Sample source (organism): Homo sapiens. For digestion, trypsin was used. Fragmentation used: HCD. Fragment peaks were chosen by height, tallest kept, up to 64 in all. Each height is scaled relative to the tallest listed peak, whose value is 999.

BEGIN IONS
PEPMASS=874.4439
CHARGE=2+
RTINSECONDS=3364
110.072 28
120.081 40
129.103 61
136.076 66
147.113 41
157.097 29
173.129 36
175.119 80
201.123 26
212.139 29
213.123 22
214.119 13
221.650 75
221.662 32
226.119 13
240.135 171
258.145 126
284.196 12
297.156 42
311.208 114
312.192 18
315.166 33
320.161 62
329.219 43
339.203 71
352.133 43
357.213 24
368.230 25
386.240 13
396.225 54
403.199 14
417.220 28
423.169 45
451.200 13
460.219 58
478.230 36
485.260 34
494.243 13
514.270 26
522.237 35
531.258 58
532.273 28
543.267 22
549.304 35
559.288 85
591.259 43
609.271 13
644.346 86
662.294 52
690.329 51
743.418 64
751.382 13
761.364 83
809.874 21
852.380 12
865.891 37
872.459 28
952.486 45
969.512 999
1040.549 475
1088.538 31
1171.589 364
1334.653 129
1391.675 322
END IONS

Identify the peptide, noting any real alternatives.
VGTVGYMAPEVLNNQR [very high, 99%]

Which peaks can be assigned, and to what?
a2 at 129.10 | immonium Y at 136.08 | b2 at 157.10 | int. TV-CO at 173.13 | y1 at 175.12 | int. TV at 201.12 | b3-H2O at 240.14 | b3 at 258.15 | int. GTVG at 315.17 | int. VGY at 320.16 | a4 at 329.22 | b4-H2O at 339.20 | int. GYM at 352.13 | b4 at 357.21 | b5-H2O at 396.23 | y3 at 417.22 | int. GYMA at 423.17 | int. VGYM at 451.20 | y8(2+) at 485.26 | y4 at 531.26 | b6-H2O at 559.29 | y5 at 644.35 | b7-H2O at 690.33 | y6 at 743.42 | b8-H2O at 761.36 | y7 at 872.46 | y8-NH3 at 952.49 | y8 at 969.51 | y9 at 1040.55 | y10 at 1171.59 | y11 at 1334.65 | y12 at 1391.68